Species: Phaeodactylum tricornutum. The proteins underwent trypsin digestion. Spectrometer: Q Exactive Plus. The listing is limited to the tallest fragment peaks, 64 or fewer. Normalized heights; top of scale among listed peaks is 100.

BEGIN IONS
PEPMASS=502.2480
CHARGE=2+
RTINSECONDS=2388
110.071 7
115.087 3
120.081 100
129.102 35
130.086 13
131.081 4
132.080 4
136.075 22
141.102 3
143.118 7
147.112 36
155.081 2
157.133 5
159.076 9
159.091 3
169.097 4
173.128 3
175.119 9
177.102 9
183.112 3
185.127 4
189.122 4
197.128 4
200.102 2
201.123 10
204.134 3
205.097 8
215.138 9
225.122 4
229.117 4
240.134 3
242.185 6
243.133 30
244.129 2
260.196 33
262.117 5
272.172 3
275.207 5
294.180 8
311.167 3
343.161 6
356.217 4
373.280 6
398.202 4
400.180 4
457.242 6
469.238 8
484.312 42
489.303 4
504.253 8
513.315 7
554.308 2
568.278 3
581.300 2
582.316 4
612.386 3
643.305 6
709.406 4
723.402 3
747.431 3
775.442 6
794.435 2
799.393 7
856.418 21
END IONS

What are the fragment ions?
| m/z | ion |
|---|---|
| 147.112 | y1 +K |
| 294.180 | y2 +F |
| 457.242 | y3 +Y |
| 643.305 | y4 +E(cam) |
| 799.393 | y6 +GV |
| 856.418 | y7 +G |
| 205.097 | b2 +FG |
| 262.117 | b3 +G |
| 129.102 | y1-H2O |
| 130.086 | y1-NH3 |
| 177.102 | a2 |
| 343.161 | internal GVE(cam) |
| 400.180 | internal GGVE(cam) |
| 120.081 | immonium F |
| 136.075 | immonium Y |

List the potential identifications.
{"FGGVE(cam)YFK": "fairly high, 90%"}

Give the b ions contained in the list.
b2 and b3.